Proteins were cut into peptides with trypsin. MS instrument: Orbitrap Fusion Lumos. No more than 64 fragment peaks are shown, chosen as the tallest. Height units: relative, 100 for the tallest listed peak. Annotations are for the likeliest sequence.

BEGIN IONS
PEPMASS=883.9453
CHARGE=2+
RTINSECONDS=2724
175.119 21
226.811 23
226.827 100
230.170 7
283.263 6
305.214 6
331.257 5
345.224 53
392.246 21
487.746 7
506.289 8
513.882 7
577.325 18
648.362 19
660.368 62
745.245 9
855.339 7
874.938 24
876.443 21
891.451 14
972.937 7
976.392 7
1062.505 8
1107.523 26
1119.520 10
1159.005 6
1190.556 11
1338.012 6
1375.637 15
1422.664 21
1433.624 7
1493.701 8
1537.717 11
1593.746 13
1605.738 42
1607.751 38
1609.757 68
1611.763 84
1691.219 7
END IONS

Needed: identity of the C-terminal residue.
That is arginine (R).

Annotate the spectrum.
175.119 → y1
305.214 → tag ion
345.224 → y3
392.246 → b1
506.289 → b3
577.325 → b4
648.362 → b5
660.368 → y6
874.938 → parent-H2O++
876.443 → y8
891.451 → b8
1062.505 → y10
1107.523 → b10
1119.520 → y11
1190.556 → y12
1375.637 → y15
1422.664 → b13
1493.701 → b14

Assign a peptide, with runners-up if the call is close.
(tmtpro)-SGGAAGGETDLSDAVR
Conf.: 0.99

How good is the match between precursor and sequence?
The mass error is -0.4 ppm, as the calculated m/z is 883.9456.

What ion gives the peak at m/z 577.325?
m/z 577.325 is due to b4, that is, the first 4 residues (SGGA), charge 1+.

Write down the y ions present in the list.
y1, y3, y6, y8, y10, y11, y12 and y15.